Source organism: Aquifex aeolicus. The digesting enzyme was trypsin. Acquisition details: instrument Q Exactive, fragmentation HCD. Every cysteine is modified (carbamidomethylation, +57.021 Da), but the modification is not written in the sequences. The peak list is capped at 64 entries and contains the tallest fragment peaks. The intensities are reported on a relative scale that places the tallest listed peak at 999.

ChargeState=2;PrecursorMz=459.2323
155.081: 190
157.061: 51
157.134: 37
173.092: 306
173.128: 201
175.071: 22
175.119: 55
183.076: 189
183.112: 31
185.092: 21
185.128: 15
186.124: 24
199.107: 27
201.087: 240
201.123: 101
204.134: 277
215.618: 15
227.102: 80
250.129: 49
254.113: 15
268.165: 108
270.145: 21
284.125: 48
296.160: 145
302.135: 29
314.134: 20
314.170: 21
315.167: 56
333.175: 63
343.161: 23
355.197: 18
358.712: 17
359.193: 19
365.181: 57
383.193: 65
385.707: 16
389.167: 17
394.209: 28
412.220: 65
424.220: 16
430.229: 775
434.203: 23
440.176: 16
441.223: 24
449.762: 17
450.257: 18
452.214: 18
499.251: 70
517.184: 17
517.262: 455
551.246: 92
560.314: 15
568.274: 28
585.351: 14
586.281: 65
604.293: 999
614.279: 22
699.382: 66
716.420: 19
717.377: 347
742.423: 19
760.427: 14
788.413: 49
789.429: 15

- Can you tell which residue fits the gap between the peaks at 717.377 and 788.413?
  Spacing 71.036 -> alanine (A), residue mass 71.037.

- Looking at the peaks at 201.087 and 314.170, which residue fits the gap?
  Delta = 113.083; match: leucine or isoleucine (L/I) (residue mass 113.084).

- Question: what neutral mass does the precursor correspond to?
  916.450 Da, where the mass equals 2 times (m/z − 1.00728).

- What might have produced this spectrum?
  EALSSPEGK [99%]

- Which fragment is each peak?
  204.134 is y2, 333.175 is y3, 430.229 is y4, 215.618 is y4++, 517.262 is y5, 604.293 is y6, 717.377 is y7, 359.193 is y7++, 788.413 is y8, 201.087 is b2, 314.170 is b3, 186.124 is y2-H2O, 315.167 is y3-H2O, 412.220 is y4-H2O, 499.251 is y5-H2O, 250.129 is y5-H2O++, 586.281 is y6-H2O, 385.707 is y8-H2O++, 183.076 is b2-H2O, 296.160 is b3-H2O, 383.193 is b4-H2O, 173.092 is a2, 157.061 is internal SS-H2O, 157.134 is internal AL-CO, 173.128 is internal LS-CO, 175.071 is internal SS, 183.112 is internal LS-H2O, 185.092 is internal SP, 185.128 is internal AL, 199.107 is internal PE-CO, 201.123 is internal LS, 227.102 is internal PE, 284.125 is internal PEG, 314.134 is internal SPE

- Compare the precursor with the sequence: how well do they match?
  The m/z should be 459.2324 in theory, so the error is -0.1 ppm.

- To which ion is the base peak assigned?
  Peak at m/z 604.293, assigned y6: the last 6 residues (SSPEGK), charge 1+.

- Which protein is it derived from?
  Succinyl-CoA ligase alpha subunit (sucD1, O67729), residues 87 to 95.

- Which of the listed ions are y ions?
  y2, y3, y4, y5, y6, y7 and y8.